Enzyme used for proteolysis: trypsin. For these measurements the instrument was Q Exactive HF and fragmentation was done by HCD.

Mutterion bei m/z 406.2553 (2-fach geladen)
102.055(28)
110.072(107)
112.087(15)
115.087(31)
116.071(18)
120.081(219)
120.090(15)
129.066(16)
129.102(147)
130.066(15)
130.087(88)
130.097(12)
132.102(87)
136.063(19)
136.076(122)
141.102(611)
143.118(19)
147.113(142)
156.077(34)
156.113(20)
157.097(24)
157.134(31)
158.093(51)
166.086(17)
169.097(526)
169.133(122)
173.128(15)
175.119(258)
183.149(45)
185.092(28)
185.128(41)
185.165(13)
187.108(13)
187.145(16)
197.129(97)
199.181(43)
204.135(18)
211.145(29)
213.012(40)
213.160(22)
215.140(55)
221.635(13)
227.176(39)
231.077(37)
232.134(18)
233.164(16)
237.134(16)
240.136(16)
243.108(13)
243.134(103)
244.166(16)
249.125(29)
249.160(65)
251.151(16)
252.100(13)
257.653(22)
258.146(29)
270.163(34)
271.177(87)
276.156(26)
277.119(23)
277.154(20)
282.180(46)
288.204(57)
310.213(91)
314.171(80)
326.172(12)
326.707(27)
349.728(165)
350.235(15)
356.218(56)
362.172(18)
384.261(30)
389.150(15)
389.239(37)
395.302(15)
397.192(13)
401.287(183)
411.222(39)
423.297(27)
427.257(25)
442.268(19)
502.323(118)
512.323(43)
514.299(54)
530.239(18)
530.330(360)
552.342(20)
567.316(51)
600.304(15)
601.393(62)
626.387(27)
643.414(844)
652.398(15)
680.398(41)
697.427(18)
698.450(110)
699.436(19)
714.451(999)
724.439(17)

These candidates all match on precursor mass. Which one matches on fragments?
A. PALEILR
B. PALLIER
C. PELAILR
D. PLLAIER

PALEILR, option A.

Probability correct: 0.99
Peak identities: 175.119 -> y_1, 288.204 -> y_2, 401.287 -> y_3, 530.330 -> y_4, 643.414 -> y_5, 714.451 -> y_6, 169.097 -> b_2, 282.180 -> b_3, 411.222 -> b_4, 158.093 -> y_1-NH3, 271.177 -> y_2-NH3, 384.261 -> y_3-NH3, 512.323 -> y_4-H2O, 626.387 -> y_5-NH3, 697.427 -> y_6-NH3, 141.102 -> a_2, 157.134 -> AL-CO internal, 185.128 -> AL internal, 199.181 -> IL-CO internal, 215.140 -> LE-CO internal, 227.176 -> IL internal, 243.134 -> LE internal, 314.171 -> ALE internal, 356.218 -> LEI internal, 427.257 -> ALEI internal, 102.055 -> immonium E, 112.087 -> immonium R-NH3